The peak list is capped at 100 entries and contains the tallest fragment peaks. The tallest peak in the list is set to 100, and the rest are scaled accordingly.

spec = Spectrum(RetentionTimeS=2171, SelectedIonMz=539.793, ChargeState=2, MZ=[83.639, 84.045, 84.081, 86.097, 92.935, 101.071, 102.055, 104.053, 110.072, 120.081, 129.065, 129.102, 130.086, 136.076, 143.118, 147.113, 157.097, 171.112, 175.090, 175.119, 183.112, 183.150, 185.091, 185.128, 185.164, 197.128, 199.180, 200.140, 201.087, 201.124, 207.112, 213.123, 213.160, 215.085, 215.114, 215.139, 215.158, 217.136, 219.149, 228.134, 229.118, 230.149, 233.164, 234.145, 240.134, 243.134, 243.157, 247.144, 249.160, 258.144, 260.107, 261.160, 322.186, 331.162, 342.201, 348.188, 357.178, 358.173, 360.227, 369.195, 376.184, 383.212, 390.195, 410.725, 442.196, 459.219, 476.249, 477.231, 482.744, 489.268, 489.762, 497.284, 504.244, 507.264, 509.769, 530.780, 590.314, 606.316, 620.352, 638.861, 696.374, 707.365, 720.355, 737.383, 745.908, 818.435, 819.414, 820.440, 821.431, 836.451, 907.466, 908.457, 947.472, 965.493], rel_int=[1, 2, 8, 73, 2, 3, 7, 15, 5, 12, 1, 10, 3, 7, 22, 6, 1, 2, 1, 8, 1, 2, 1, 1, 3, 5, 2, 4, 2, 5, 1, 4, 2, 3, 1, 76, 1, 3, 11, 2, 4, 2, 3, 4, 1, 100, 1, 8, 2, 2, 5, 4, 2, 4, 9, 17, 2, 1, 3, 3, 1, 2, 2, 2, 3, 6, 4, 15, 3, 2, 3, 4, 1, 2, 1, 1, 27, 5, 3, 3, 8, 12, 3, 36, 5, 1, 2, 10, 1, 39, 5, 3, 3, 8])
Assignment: LEVFLENSK [high, 99%]
Mods: none; Bond coverage: 8 of 8; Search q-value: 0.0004; Protein: Cathepsin propeptide inhibitor domain-containing protein (PSYICH_LOCUS2606, A0A9P0CL34); Protein positions: 45-53; Species: Psylliodes chrysocephalus; Measured neutral mass: 1077.571 Da
Labelled peaks:
- imm E-18, 84.045
- imm K-17, 84.081
- imm L/I, 86.097
- imm E, 102.055
- imm F, 120.081
- y1-18, 129.102
- y1-17, 130.086
- y1, 147.113
- int EV-28, 201.124
- a2, 215.139
- int VF-28, 219.149
- int EV, 229.118
- int FL-28, 233.164
- y2, 234.145
- b2, 243.134
- int VF, 247.144
- int FL, 261.160
- y3-17, 331.162
- b3, 342.201
- y3, 348.188
- int LEN, 357.178
- int EVF-18, 358.173
- int VFL, 360.227
- y6(2+), 369.195
- int EVF, 376.184
- y4-18, 459.219
- y4, 477.231
- b4, 489.268
- int FLEN, 504.244
- y5, 590.314
- y6-17, 720.355
- y6, 737.383
- y7-18, 818.435
- y7, 836.451
- y8, 965.493

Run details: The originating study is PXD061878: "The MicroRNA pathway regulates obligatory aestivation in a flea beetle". Source species: Psylliodes chrysocephalus. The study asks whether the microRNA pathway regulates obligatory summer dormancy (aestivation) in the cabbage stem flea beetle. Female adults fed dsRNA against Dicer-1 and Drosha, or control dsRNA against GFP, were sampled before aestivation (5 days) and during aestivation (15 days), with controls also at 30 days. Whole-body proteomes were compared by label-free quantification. The proteins had been digested by trypsin. Spectra from Q Exactive, fragmentation method HCD.